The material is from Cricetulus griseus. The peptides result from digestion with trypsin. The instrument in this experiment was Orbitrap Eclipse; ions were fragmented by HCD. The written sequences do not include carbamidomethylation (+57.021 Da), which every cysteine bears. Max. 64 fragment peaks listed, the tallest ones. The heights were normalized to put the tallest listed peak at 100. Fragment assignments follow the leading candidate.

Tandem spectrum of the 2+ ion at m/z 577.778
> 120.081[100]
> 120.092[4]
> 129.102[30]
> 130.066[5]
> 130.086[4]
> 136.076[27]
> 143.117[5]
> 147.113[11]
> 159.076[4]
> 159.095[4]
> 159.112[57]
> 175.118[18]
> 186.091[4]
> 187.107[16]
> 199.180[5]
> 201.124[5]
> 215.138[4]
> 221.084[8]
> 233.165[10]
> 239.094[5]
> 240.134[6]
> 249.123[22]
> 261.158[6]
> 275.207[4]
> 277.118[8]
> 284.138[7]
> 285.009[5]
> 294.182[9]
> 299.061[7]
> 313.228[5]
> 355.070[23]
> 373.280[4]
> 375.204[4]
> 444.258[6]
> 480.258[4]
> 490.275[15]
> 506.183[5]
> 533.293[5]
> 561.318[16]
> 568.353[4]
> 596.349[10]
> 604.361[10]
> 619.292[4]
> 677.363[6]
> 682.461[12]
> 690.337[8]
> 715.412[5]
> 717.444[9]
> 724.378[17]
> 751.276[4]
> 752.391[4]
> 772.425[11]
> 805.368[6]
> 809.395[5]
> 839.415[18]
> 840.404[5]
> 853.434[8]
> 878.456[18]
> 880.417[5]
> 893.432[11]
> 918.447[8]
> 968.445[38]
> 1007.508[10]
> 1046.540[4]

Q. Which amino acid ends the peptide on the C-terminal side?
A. Arginine, R.

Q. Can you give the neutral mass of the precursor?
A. Neutral mass: 1153.541 Da; formula: (m/z − 1.00728) × 2.

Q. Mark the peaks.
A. 175.118 y_1 +R, 490.275 y_4 +AML, 561.318 y_5 +A, 724.378 y_6 +Y, 839.415 y_7 +D, 968.445 y_8 +E, 187.107 b_2 +SV, 159.112 a_2, 136.076 immonium Y

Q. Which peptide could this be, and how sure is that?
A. SVEDYAAMLR
Chance of being right: 99%

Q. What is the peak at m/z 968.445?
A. m/z 968.445 is assigned as y_8, that is, the last 8 residues (EDYAAMLR), charge 1+.

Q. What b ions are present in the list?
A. b2.

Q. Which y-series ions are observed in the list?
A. y1, y4, y5, y6, y7 and y8.